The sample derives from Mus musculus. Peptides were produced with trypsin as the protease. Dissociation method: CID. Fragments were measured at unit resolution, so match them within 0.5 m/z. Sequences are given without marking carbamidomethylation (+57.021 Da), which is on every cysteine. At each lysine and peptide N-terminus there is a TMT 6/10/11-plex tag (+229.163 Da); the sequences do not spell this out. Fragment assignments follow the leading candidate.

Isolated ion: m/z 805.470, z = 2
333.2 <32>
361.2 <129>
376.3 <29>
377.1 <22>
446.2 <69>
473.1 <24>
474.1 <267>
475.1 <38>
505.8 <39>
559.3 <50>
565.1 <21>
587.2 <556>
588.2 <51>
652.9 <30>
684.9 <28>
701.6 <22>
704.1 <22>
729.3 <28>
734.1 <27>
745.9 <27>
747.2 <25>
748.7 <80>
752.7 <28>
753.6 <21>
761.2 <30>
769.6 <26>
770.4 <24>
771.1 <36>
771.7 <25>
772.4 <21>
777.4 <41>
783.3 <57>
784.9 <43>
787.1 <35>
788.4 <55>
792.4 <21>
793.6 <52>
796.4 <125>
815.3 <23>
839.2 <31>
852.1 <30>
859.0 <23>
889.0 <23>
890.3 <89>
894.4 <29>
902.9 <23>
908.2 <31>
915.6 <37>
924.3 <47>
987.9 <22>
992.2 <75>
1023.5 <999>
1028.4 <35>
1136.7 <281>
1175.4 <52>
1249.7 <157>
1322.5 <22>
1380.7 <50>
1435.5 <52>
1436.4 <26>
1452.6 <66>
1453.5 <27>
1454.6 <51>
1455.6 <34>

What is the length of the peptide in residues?
12 residues.

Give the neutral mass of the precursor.
1608.925 Da. Working: subtract the proton mass 1.00728 from the m/z, then multiply by 2.

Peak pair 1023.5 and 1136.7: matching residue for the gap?
gap=113.2; residue=leucine or isoleucine (L/I); residue mass=113.1

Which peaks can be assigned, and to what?
y9 1023.5 | y10 1136.7 | y11 1249.7 | b1 361.2 | b2 474.1 | b3 587.2 | b8 1028.4 | b9 1175.4 | b10 1322.5 | a1 333.2 | a2 446.2 | a3 559.3 | p-H2O 2+ 796.4 | b2 isotope 475.1 | b3 isotope 588.2

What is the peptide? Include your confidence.
1. MLLPSGSLFFLR	99%

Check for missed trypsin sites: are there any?
Missed sites: 0.